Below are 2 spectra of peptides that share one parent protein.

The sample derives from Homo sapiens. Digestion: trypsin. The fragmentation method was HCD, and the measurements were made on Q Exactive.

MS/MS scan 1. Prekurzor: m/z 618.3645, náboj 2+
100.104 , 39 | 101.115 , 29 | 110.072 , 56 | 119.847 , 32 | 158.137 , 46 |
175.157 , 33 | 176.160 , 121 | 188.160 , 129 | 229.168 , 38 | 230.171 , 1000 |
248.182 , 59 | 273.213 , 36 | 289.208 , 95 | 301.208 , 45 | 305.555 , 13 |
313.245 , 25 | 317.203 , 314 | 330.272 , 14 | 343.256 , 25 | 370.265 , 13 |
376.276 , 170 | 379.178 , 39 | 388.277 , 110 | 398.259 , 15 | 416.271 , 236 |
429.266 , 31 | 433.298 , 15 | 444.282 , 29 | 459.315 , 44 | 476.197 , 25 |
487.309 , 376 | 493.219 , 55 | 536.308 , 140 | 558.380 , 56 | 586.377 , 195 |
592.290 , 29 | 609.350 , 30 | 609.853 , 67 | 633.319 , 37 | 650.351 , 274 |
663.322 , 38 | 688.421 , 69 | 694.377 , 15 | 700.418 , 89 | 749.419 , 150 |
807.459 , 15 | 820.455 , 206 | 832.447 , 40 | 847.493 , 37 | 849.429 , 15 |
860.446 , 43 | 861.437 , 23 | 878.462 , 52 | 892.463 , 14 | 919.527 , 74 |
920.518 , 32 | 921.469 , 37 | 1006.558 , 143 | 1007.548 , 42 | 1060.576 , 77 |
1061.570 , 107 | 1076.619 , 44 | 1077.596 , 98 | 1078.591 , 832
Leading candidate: [+229.1629]-SVAVNC[+57.0215]K[+229.1629]
Match probability: 99%
Peak annotations: {"y1": 376.276, "y2": 536.308, "y3": 650.351, "y4": 749.419, "y5": 820.455, "y6": 919.527, "b1": 317.203, "b2": 416.271, "b3": 487.309, "b4": 586.377, "b5": 700.418, "b6": 860.446, "y3-NH3": 633.319, "b2-H2O": 398.259, "a1": 289.208, "a2": 388.277, "a3": 459.315, "a4": 558.380, "parent-NH3^2": 609.853, "tag ion": 230.171}

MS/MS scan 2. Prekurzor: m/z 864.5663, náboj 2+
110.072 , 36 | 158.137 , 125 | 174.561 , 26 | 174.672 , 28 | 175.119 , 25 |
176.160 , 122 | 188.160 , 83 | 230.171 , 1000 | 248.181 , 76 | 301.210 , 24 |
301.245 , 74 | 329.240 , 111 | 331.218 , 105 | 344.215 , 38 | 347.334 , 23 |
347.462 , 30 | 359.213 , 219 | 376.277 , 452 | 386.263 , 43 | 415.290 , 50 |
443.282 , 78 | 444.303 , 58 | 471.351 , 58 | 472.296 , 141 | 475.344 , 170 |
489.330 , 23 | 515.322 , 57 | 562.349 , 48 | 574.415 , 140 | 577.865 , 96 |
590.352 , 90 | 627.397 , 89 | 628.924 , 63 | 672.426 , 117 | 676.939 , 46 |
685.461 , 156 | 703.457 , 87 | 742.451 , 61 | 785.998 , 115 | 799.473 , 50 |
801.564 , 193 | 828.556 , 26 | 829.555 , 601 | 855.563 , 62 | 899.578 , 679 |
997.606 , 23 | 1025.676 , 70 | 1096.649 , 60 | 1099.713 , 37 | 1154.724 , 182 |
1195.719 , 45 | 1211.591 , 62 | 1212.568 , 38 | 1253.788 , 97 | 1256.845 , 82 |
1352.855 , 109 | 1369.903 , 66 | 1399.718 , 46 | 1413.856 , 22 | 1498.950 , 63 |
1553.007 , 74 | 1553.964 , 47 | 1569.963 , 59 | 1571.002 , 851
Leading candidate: [+229.1629]-ELK[+229.1629]PVEVVK[+229.1629]
Match probability: 99%
Peak annotations: {"y1": 376.277, "y2": 475.344, "y3": 574.415, "y4": 703.457, "y6": 899.578, "y7": 1256.845, "y7^2": 628.924, "y8^2": 685.461, "b1": 359.213, "b2": 472.296, "b3": 829.555, "b5": 1025.676, "b6": 1154.724, "b6^2": 577.865, "b7": 1253.788, "b7^2": 627.397, "b8": 1352.855, "a1": 331.218, "a2": 444.303, "a3": 801.564, "parent-H2O^2": 855.563, "int. LK[+229.1629]": 471.351, "tag ion": 230.171}

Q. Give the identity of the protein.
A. Titin (TTN, Q8WZ42).